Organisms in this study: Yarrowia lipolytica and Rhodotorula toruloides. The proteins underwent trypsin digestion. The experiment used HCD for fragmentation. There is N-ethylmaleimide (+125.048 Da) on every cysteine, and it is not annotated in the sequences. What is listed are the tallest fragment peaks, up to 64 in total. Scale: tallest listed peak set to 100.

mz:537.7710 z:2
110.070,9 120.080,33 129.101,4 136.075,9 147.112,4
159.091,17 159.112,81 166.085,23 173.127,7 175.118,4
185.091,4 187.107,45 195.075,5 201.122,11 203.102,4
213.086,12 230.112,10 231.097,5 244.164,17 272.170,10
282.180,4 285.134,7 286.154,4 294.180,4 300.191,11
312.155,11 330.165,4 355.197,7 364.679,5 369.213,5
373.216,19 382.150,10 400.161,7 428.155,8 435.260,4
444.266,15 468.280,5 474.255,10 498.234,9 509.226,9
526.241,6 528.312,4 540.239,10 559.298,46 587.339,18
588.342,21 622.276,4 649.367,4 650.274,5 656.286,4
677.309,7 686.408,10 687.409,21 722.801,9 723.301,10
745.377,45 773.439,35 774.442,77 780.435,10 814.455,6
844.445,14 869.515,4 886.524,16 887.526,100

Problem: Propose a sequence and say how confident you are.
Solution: ETVWWTPR - 99%

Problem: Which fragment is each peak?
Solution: 175.12 is y1, 272.17 is y2, 373.22 is y3, 559.30 is y4, 745.38 is y5, 844.45 is y6, 231.10 is b2, 330.17 is b3, 364.68 is y5-17^2+, 213.09 is b2-18, 312.16 is b3-18, 498.23 is b4-18, 203.10 is a2, 159.09 is W immonium

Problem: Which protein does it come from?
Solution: BY PROTMAP: gi|472582000|gb|EMS19708.1| sister chromatid cohesion protein [Rhodosporidium toruloides NP11] (FGENESH: predicted gene_1.826, A0A0K3C907, Rhodotorula toruloides), residues 422 to 429.